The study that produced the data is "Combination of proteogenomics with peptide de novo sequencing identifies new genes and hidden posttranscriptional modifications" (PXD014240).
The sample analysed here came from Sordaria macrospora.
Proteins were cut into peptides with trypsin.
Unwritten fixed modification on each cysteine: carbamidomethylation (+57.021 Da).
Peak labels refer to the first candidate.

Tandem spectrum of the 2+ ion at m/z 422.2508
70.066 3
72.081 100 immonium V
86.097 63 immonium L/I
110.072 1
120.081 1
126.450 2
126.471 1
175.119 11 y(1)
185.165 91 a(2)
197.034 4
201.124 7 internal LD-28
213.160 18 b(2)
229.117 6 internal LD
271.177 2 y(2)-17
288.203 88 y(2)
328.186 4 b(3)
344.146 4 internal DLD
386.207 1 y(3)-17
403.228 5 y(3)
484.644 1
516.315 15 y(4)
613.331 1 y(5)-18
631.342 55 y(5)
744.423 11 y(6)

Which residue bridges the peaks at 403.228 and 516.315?
Gap: 113.087 | Match: leucine or isoleucine (L/I) | Residue mass: 113.084

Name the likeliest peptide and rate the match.
VLDLDIR (95%)